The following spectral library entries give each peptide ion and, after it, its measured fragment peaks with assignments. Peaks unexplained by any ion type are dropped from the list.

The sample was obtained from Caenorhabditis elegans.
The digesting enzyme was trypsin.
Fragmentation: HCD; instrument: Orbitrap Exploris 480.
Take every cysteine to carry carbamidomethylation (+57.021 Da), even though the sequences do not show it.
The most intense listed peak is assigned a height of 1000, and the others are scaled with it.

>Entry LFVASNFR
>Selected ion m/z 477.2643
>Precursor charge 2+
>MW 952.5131
peak(120.080, 603) "imm. F"
peak(143.117, 50) "internal-VA-CO"
peak(158.091, 19) "y1-NH3"
peak(171.112, 30) "internal-VA"
peak(175.118, 86) "y1"
peak(219.149, 94) "internal-FV-CO"
peak(233.163, 672) "a2"
peak(247.142, 24) "internal-FV"
peak(258.144, 21) "internal-VAS"
peak(261.158, 358) "b2"
peak(305.158, 27) "y2-NH3"
peak(322.187, 25) "y2"
peak(338.178, 14) "y6-H2O(2+)"
peak(360.226, 34) "b3"
peak(419.202, 20) "y3-NH3"
peak(436.229, 26) "y3"
peak(523.260, 200) "y4"
peak(576.290, 21) "y5-H2O"
peak(577.273, 16) "y5-NH3"
peak(594.296, 663) "y5"
peak(675.350, 17) "y6-H2O"
peak(693.363, 1000) "y6"
peak(840.430, 208) "y7"
How sure: 99%

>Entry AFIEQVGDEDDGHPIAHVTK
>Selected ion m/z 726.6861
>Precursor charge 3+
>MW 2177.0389
peak(120.080, 389) "imm. F"
peak(129.101, 125) "y1-H2O"
peak(147.112, 130) "y1"
peak(191.117, 888) "a2"
peak(215.138, 147) "internal-IE-CO"
peak(219.112, 889) "b2"
peak(240.097, 120) "internal-EQ-H2O"
peak(243.132, 231) "internal-IE"
peak(248.161, 316) "y2"
peak(258.108, 210) "internal-EQ"
peak(332.195, 312) "b3"
peak(347.227, 147) "y3"
peak(371.191, 184) "internal-IEQ"
peak(461.241, 106) "b4"
peak(484.287, 154) "y4"
peak(555.322, 180) "y5"
peak(589.293, 102) "b5"
peak(659.820, 151) "y12(2+)"
peak(717.338, 113) "y13(2+)"
peak(745.843, 1000) "y14(2+)"
peak(765.457, 677) "y7"
peak(795.376, 642) "y15(2+)"
peak(850.401, 181) "y16-H2O(2+)"
peak(850.896, 372) "y16-NH3(2+)"
peak(859.413, 233) "y16(2+)"
peak(915.414, 287) "y17-NH3(2+)"
peak(923.926, 305) "y17(2+)"
peak(924.431, 378) "y17(2+) iso1"
peak(959.537, 126) "y9"
peak(1490.674, 182) "y14"
How sure: 99%

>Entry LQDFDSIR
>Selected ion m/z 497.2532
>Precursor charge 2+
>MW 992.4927
peak(120.080, 272) "imm. F"
peak(175.118, 211) "y1"
peak(225.122, 90) "b2-NH3"
peak(242.149, 145) "b2"
peak(357.175, 48) "b3"
peak(375.234, 161) "y3"
peak(431.702, 183) "y7-H2O(2+)"
peak(432.196, 61) "y7-NH3(2+)"
peak(490.258, 104) "y4"
peak(637.326, 267) "y5"
peak(752.352, 1000) "y6"
peak(863.383, 243) "y7-NH3"
peak(880.415, 164) "y7"
How sure: 99%

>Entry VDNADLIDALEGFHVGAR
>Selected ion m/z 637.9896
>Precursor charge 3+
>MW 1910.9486
peak(186.086, 436) "internal-NA"
peak(187.071, 429) "internal-AD"
peak(215.101, 451) "b2"
peak(300.156, 375) "internal-ADL"
peak(303.178, 329) "y3"
peak(329.145, 407) "b3"
peak(528.784, 373) "y10(2+)"
peak(539.304, 534) "y5"
peak(586.294, 536) "y11(2+)"
peak(642.836, 405) "y12(2+)"
peak(743.397, 838) "y7"
peak(756.890, 367) "y14(2+)"
peak(872.432, 958) "y8"
peak(985.517, 462) "y9"
peak(1056.559, 432) "y10"
peak(1171.579, 1000) "y11"
How sure: 99%

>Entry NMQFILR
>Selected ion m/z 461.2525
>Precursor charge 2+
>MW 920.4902
peak(120.080, 189) "imm. F"
peak(175.118, 409) "y1"
peak(218.094, 523) "a2"
peak(229.063, 87) "b2-NH3"
peak(288.202, 197) "y2"
peak(374.150, 86) "b3"
peak(401.286, 177) "y3"
peak(548.354, 722) "y4"
peak(659.385, 292) "y5-NH3"
peak(676.410, 1000) "y5"
How sure: 99%